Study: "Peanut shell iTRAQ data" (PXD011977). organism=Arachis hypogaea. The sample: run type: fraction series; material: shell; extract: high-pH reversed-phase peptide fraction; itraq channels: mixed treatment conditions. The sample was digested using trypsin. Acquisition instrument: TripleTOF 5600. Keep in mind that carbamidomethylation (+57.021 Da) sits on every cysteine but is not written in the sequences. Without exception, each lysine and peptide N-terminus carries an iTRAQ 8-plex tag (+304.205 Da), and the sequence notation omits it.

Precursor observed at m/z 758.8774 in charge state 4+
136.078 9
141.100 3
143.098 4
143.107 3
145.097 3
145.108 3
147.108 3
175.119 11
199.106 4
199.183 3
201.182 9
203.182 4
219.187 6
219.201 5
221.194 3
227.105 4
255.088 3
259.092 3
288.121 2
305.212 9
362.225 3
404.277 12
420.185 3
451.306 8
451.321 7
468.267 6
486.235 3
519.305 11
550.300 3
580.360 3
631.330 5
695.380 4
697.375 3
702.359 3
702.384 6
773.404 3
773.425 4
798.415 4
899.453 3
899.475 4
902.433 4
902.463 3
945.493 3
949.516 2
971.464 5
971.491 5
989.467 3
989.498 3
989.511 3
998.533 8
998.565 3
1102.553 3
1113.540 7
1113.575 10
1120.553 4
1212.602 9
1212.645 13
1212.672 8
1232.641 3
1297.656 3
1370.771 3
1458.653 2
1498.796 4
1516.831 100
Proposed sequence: YYAAESMLILDPETGEYSDEK, probability 99%
Modified residues: only the fixed ones; Molecular formula: C121[13C]14H206N28[15N]2O46S; Theoretical neutral mass: 3031.4834 Da; Precursor mass error: -0.9 ppm; Matched intensity: 18%; Cleavages seen: 10 of 20; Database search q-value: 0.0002; Order not fixed by the main ion series: M7-E16, Y17-S18
Matched peaks:
136.078 9 imm Y
141.100 3 unknown
143.098 4 unknown
143.107 3 unknown
145.097 3 unknown
145.108 3 unknown
147.108 3 unknown
175.119 11 unknown
199.106 4 unknown
199.183 3 unknown
201.182 9 unknown
203.182 4 unknown
219.187 6 unknown
219.201 5 unknown
221.194 3 unknown
227.105 4 unknown
255.088 3 unknown
259.092 3 unknown
288.121 2 unknown
305.212 9 cleaved tag
362.225 3 unknown
404.277 12 unknown
420.185 3 unknown
451.306 8 unknown
451.321 7 y1
468.267 6 b1
486.235 3 unknown
519.305 11 unknown
550.300 3 unknown
580.360 3 y2
631.330 5 b2
695.380 4 y3
697.375 3 unknown
702.359 3 unknown
702.384 6 b3
773.404 3 b4
773.425 4 unknown
798.415 4 unknown
899.453 3 unknown
899.475 4 unknown
902.433 4 unknown
902.463 3 b5
945.493 3 y5
949.516 2 unknown
971.464 5 unknown
971.491 5 b6-H2O
989.467 3 unknown
989.498 3 b6
989.511 3 unknown
998.533 8 unknown
998.565 3 unknown
1102.553 3 unknown
1113.540 7 y7-H2O
1113.575 10 unknown
1120.553 4 unknown
1212.602 9 unknown
1212.645 13 unknown
1212.672 8 unknown
1232.641 3 unknown
1297.656 3 unknown
1370.771 3 unknown
1458.653 2 unknown
1498.796 4 unknown
1516.831 100 unknown